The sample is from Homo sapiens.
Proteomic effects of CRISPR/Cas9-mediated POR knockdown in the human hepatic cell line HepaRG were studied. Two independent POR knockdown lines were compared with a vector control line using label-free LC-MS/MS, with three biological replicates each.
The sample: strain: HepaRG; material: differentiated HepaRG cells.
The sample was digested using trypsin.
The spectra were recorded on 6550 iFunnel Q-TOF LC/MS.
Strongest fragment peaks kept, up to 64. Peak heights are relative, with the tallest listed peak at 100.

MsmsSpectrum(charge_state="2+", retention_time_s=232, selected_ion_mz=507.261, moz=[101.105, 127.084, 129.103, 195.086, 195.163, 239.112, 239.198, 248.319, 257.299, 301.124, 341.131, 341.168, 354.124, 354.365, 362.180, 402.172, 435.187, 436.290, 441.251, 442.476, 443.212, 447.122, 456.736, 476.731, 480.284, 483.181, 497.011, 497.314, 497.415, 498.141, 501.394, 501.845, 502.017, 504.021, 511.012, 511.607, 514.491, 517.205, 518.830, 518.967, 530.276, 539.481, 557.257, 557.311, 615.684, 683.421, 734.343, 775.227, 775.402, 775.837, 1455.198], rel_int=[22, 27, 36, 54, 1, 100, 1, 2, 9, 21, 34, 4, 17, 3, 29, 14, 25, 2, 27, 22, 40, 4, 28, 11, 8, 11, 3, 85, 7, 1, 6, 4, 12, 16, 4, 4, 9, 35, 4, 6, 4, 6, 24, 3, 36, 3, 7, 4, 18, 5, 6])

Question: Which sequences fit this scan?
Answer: THYDPPRK
P(correct): 95%

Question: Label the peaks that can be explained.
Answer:
497.314,y4
775.402,y6 +YD
456.736,y7^2 +H
239.112,b2 +TH
402.172,b3 +Y
517.205,b4 +D
480.284,y4-NH3
101.105,imm(K)

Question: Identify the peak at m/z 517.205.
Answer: For m/z 517.205, the assignment is b4: the first 4 residues (THYD), charge 1+.